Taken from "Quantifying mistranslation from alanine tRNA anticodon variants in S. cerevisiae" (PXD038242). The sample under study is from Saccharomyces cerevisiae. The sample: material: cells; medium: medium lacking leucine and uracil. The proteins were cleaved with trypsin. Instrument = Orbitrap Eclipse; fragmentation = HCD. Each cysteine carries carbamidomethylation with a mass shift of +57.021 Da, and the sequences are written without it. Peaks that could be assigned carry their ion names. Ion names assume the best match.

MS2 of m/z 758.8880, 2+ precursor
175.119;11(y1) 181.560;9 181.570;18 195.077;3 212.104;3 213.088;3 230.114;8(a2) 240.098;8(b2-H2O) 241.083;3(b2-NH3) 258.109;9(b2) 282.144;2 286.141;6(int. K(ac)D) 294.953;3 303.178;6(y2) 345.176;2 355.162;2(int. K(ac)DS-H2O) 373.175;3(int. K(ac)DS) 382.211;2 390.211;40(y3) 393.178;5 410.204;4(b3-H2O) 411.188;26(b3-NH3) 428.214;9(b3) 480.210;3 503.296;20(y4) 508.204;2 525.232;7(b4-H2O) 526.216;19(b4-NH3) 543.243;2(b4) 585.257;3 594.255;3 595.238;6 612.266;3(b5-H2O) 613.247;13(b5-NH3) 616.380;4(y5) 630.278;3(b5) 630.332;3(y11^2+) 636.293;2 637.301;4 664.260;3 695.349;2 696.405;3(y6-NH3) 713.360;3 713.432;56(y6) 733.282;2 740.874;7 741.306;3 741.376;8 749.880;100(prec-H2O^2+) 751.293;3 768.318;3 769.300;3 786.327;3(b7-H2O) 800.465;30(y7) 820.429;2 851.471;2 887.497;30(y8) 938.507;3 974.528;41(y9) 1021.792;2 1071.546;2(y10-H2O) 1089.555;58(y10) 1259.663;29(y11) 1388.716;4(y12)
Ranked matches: {"QEK(ac)DSSSPIISQR": 0.99}
PTMs: acetylation on K3; Mass error: +5.6 ppm; Backbone bonds with an ion: 12 of 12; Taxon: Saccharomyces cerevisiae; Order not shown by the fragments: none